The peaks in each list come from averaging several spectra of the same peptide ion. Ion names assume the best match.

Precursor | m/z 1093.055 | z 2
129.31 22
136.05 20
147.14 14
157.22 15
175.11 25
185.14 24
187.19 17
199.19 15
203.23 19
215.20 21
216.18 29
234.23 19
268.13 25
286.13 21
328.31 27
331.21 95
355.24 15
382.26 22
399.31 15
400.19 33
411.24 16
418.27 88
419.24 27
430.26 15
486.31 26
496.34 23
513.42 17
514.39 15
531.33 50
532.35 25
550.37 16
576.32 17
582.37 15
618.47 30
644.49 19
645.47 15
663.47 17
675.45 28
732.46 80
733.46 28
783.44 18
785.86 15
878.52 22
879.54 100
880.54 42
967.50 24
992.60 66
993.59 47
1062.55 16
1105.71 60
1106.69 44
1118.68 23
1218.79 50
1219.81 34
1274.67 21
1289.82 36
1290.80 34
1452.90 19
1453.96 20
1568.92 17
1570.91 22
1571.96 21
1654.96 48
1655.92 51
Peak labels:
136.05 immonium Y
147.14 y1
175.11 a2
185.14 b2-H2O
203.23 b2
216.18 y2-H2O
234.23 y2
286.13 b3-H2O
331.21 y3
400.19 b4-H2O
418.27 y4 or b4
513.42 y5-H2O or b5-H2O
531.33 b5 or y5
618.47 y6
675.45 y7
732.46 y8
878.52 b8-H2O
879.54 y9
880.54 y9 iso1
967.50 b9
992.60 y10
993.59 y10 iso1
1062.55 b10-H2O
1105.71 y11
1106.69 y11 iso1
1218.79 y12
1219.81 y12 iso1
1289.82 y13
1290.80 y13 iso1
1452.90 y14
1654.96 y16
1655.92 y16 iso1
Peptide: DSTNISDYALLLFGGSLSPSK
Confidence in the match: firm
Alternatives: n/a
PTMs: none
Elemental formula: C97H153N23O34
Backbone bonds with an ion: 14 of 20
Stretches of unproven order: D1-S2, T3-I5, S6-D7, S16-S18

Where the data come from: The sample was obtained from Zea mays. MS2 fragmentation method: HCD. MS2 resolution: low (0.5 m/z tolerance).